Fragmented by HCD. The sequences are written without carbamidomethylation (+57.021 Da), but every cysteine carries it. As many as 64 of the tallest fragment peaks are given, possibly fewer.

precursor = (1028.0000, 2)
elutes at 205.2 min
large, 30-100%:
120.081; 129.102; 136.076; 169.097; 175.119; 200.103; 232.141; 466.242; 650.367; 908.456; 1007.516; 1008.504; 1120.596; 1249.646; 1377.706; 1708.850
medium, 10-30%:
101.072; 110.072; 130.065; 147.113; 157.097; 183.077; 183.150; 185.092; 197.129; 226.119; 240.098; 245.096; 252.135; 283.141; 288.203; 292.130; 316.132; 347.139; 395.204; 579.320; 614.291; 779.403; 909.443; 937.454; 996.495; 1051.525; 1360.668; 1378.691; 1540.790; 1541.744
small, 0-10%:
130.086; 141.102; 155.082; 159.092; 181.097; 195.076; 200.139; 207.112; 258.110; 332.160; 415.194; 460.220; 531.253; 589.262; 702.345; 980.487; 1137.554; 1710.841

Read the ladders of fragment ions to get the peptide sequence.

Converting the precursor at m/z 1028.0000 (2+) to neutral mass gives 2053.985 Da.

Reading the y ions from the C-terminus, with water plus a proton (19.018) as the start:
y1 175.119: +156.101 = R
y2 232.141: +57.022 = G
y3 395.204: +163.063 = Y
y4 466.242: +71.038 = A
y5 579.320: +113.078 = L/I
y6 650.367: +71.047 = A
y7 779.403: +129.036 = E
y8 908.456: +129.053 = E
y9 1007.516: +99.060 = V
y10 1120.596: +113.080 = L/I
y11 1249.646: +129.050 = E
y12 1377.706: +128.060 = Q
y(n) 1708.850: +331.144 = a gap, left open
From the end of the y ladder to the whole peptide (MH+): 346.14 = a gap, left open

With a proton (1.007) as the starting point, the b ladder from the N-terminus reads:
b2 200.103: +199.096 = maybe A + Q; order not shown
b3 347.139: +147.036 = M(+15.99)

Result: <gap 199.096>M[Oxidation]<gap 331.144>QELVEEALAYGR, incomplete where a mass is shown. Each L may be isoleucine.

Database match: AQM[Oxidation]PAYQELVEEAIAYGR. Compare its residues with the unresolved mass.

AQ weighs 199.096, for the gap of 199.096.
PAY weighs 331.153, for the gap of 331.144.
The whole peptide comes to 2053.978 Da, against 2053.985 measured.

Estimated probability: 0.99
Interpreted peaks:
101.072 → imm Q
136.076 → imm Y
141.102 → int(PA-CO)
169.097 → int(PA)
175.119 → y(1)
183.077 → b(2)-NH3
200.103 → b(2)
232.141 → y(2)
240.098 → int(QE-H2O)
245.096 → int(M[Oxidation]P)
258.110 → int(QE)
283.141 → b(3)-CH4SO
292.130 → int(YQ)
316.132 → int(M[Oxidation]PA)
332.160 → int(PAY)
347.139 → b(3)
395.204 → y(3)
460.220 → int(PAYQ)
466.242 → y(4)
579.320 → y(5)
589.262 → int(PAYQE)
614.291 → b(6)-CH4SO
650.367 → y(6)
702.345 → int(PAYQEL)
779.403 → y(7)
908.456 → y(8)
1007.516 → y(9)
1120.596 → y(10)
1249.646 → y(11)
1360.668 → y(12)-NH3
1377.706 → y(12)
1540.790 → y(13)
1708.850 → y(15)